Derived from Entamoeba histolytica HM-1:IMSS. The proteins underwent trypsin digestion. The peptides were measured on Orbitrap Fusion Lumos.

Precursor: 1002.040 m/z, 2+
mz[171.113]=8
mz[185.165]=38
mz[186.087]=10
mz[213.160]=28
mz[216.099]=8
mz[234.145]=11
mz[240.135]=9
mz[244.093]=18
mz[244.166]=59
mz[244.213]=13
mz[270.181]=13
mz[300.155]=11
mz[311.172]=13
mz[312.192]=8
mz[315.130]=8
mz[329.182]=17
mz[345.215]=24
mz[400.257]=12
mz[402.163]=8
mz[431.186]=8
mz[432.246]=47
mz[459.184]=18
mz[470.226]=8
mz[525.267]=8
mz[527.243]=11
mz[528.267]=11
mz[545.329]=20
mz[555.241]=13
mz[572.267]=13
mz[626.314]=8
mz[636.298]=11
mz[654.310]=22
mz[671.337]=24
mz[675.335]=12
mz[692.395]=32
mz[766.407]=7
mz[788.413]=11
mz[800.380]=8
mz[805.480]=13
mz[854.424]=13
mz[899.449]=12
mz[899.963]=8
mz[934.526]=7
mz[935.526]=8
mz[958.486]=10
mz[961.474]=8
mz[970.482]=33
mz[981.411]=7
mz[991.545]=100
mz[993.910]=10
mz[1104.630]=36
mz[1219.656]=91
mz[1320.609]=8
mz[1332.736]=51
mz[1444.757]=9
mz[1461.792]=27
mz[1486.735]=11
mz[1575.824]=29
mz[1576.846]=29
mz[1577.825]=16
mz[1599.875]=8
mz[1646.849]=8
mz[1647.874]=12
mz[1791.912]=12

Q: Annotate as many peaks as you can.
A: 244.166 = y_2 +PK; 345.215 = y_3 +T; 432.246 = y_4 +S; 545.329 = y_5 +I; 692.395 = y_6 +F; 805.480 = y_7 +I; 934.526 = y_8 +E; 991.545 = y_9 +G; 1104.630 = y_10 +I; 1219.656 = y_11 +D; 1332.736 = y_12 +I; 1461.792 = y_13 +E; 1575.824 = y_14 +N; 788.413 = y_14^2; 1646.849 = y_15 +A; 213.160 = b_2 +VL; 270.181 = b_3 +G; 671.337 = b_7; 899.449 = b_9 +ID; 1444.757 = y_13-NH3; 525.267 = b_6-NH3; 654.310 = b_7-NH3; 766.407 = b_8-H2O; 185.165 = a_2; 171.113 = internal-LG; 186.087 = internal-AN; 216.099 = internal-GSA; 244.093 = internal-NE; 300.155 = internal-IGE; 315.130 = internal-ANE; 329.182 = internal-LGSA; 402.163 = internal-SANE; 935.526 = y_8 iso1

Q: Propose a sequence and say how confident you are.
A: VLGSANEIDIGEIFISTPK [0.99]